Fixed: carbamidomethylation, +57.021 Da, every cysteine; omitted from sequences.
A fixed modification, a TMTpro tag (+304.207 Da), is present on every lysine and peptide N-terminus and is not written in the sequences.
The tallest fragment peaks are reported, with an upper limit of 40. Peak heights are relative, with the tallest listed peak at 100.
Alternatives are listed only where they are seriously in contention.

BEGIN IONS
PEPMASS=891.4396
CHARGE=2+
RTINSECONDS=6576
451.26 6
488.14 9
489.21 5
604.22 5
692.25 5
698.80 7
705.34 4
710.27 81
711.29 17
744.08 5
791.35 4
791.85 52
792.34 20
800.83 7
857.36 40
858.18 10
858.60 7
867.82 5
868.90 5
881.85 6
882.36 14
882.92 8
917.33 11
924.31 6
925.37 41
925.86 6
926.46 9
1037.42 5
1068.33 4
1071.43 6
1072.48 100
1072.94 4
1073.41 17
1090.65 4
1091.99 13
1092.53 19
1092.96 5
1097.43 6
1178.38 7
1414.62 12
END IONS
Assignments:
710.27,y6
857.36,y7 +F
1178.38,y10 +TGY
604.22,b3 +AEV
705.34,b4 +T
925.37,b6 +GY
1072.48,b7 +F
1414.62,b11
451.26,y3-H2O
692.25,y6-H2O
488.14,b2-NH3
882.36,precursor-H2O++
711.29,y6 M+1
858.18,y7 M+1
Candidates: {"AEVTGYFPSGTWY": "85%"}
Modified residues: only the fixed ones; Chemical formula: C79[13C]7H117N15[15N]2O24; Calculated mass: 1780.8633 Da; Precursor error: +0.8 ppm; Bonds covered: 5 of 12; Termini: one end was not made by the enzyme; Order not fixed by the main ion series: A1-V3, G5-Y6, P8-T11, W12-Y13

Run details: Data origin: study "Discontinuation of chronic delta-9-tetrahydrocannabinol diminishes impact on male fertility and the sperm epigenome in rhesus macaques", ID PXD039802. Organism: Macaca mulatta. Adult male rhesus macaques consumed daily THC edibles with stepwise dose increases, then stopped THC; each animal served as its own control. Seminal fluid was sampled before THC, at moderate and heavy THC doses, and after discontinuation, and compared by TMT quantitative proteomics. The protein sample was treated with trypsin for digestion. MS used: Orbitrap Fusion. Fragment masses are of low resolution, good to about 0.5 m/z.